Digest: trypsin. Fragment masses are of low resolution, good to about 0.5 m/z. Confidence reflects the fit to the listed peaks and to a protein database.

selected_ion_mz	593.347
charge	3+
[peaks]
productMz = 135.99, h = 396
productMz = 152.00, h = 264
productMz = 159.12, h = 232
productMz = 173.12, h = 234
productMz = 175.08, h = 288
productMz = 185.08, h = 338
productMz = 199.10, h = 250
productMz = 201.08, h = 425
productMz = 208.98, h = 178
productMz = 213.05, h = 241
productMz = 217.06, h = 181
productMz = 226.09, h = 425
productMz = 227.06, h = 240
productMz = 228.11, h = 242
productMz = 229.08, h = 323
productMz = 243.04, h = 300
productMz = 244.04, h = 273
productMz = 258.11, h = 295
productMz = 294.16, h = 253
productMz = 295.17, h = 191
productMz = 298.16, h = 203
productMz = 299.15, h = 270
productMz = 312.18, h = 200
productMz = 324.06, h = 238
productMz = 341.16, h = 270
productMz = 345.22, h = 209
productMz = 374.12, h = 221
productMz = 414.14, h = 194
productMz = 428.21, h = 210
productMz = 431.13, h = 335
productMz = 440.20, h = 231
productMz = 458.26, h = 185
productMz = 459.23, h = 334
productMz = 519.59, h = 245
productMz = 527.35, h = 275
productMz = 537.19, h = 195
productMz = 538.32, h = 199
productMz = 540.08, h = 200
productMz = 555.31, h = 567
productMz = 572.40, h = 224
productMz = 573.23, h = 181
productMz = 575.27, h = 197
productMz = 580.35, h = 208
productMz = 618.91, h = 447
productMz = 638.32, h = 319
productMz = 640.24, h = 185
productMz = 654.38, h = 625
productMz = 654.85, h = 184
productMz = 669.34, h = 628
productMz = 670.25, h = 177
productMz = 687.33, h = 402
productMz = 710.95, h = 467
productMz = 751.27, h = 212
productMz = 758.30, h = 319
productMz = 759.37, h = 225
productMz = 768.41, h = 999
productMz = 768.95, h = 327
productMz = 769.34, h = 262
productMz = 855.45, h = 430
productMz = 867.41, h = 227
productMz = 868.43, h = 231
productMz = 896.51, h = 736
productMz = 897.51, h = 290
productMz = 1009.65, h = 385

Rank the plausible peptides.
NQDLANLIKVNPAVIR - 0.99

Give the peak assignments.
y7 768.41, y8 896.51, y6 669.34, y12 2+ 654.38, y5 555.31, y13 2+ 710.95, y11 2+ 618.91, b13-H2O 2+ 687.33, y9 1009.65, y14 2+ 768.95, b2 243.04, y8 isotope 897.51, y1 175.08, b7-H2O 751.27, y5-NH3 538.32, y4 458.26, y6 isotope 670.25

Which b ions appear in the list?
b2.